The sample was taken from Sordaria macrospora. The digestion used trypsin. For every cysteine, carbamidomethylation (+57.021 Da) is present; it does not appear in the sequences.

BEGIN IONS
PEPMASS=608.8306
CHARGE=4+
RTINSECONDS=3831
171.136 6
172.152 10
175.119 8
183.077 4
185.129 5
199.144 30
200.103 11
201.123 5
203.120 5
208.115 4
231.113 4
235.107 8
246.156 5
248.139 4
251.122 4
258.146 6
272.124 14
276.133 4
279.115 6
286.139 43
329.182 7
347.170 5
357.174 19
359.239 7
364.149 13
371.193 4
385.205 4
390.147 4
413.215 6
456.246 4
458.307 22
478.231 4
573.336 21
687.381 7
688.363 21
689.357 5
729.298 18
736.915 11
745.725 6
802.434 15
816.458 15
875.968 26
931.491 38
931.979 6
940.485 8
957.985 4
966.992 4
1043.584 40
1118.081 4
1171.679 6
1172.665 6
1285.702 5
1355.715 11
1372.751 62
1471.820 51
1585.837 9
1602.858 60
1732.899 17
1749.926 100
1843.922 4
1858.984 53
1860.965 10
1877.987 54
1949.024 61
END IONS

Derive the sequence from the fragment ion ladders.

The precursor is at m/z 608.8306, its charge is 4+, and its neutral mass is 2431.293 Da.

In the y series, reading runs from the C-terminus and begins at water plus a proton (19.018):
y1 175.119: +156.101 = R
y2 246.156: +71.037 = A
y3 359.239: +113.083 = L/I
y4 458.307: +99.068 = V
y5 573.336: +115.029 = D
y6 688.363: +115.027 = D
y7 816.458: +128.095 = K
y9 1043.584: +227.126 = maybe A + R, or L/I + N, or Q + V; order not shown
y10 1171.679: +128.095 = K
y12 1372.751: +201.072 = maybe N + S; order not shown
y13 1471.820: +99.069 = V
y14 1602.858: +131.038 = M
y15 1749.926: +147.068 = F
y16 1877.987: +128.061 = Q
y17 1949.024: +71.037 = A
Delta (MH+ - last y): 483.28 = a stretch of undetermined residues

The b ladder begins at 1.007 (a proton) and is read from the N-terminus:
b2 199.144: +198.137 = tentatively V + V
b4 371.193: +172.049 = maybe D + G; order not shown

b 371.193 plus y 1949.024 differs from the neutral mass plus two protons by 113.09 = L/I

The steps fix [198.137][172.049]LAQFMV[201.072]K[227.126]KDDVLAR, where a mass stands for residues that they leave open. Leu and Ile weigh the same, so both are written L.

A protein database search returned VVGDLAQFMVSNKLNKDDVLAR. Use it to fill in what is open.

Gap 198.137 -> VV (198.137)
Gap 172.049 -> GD (172.048)
Gap 201.072 -> SN (201.075)
Gap 227.126 -> LN (227.127)
Calculated mass 2431.289 Da; observed 2431.293 Da.

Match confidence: 99%
Explained peaks: 175.119 = y1, 246.156 = y2, 359.239 = y3, 458.307 = y4, 573.336 = y5, 688.363 = y6, 816.458 = y7, 1043.584 = y9, 1171.679 = y10, 1372.751 = y12, 1471.820 = y13, 1602.858 = y14, 1749.926 = y15, 1877.987 = y16, 1949.024 = y17, 199.144 = b2, 371.193 = b4, 1355.715 = y12-NH3, 1585.837 = y14-NH3, 1732.899 = y15-NH3, 1860.965 = y16-NH3, 185.129 = int(LA), 200.103 = int(AQ), 248.139 = int(QF-CO), 251.122 = int(FM-CO), 272.124 = int(VGD), 276.133 = int(QF), 279.115 = int(FM), 286.139 = int(GDL), 347.170 = int(AQF), 357.174 = int(GDLA), 385.205 = int(VGDL)